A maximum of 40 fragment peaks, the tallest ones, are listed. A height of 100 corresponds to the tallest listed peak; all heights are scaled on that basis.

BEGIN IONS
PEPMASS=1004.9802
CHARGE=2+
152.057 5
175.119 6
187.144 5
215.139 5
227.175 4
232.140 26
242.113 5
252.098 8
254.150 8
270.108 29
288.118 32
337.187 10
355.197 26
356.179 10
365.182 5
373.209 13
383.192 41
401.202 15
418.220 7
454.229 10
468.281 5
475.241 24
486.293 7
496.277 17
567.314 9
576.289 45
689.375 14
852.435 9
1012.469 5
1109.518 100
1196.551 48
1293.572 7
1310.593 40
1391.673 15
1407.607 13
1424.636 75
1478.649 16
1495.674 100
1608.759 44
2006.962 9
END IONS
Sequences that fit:
1. EGTILANNSPC[Carbamidomethyl]YITGWGR [99%]
Mods: carbamidomethylation on C11; Elemental formula: C87H133N25O28S; Bonds covered: 15 of 17; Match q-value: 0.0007; Species: Mus musculus; Order not shown by the fragments: E1-T3
Fragment ions:
| m/z | ion |
|---|---|
| 175.119 | y1+ |
| 187.144 | internal TI-CO |
| 215.139 | internal TI |
| 227.175 | internal IL |
| 232.140 | y2+ |
| 270.108 | b3-H2O+ |
| 288.118 | b3+ |
| 373.209 | a4+ |
| 383.192 | b4-H2O+ |
| 401.202 | b4+ |
| 418.220 | y3+ |
| 475.241 | y4+ |
| 496.277 | b5-H2O+ |
| 567.314 | b6-H2O+ |
| 576.289 | y5+ |
| 689.375 | y6+ |
| 852.435 | y7+ |
| 1012.469 | y8+ |
| 1109.518 | y9+ |
| 1196.551 | y10+ |
| 1293.572 | y11-NH3+ |
| 1310.593 | y11+ |
| 1407.607 | y12-NH3+ |
| 1424.636 | y12+ |
| 1478.649 | y13-NH3+ |
| 1495.674 | y13+ |
| 1608.759 | y14+ |

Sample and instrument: Biological source: Mus musculus. Islets (~100 per mouse) lysed in RIPA, ethanol-precipitated, reduced/alkylated (TCEP/CAA), trypsin digested; nanoLC on 50 cm C18 column, 180 min gradient, Q Exactive Plus, top-10 data-dependent HCD, triplicate injections. Enzyme: trypsin. Peaks come from MaxQuant's processed lists, in which most multiply charged fragments are given as 1+.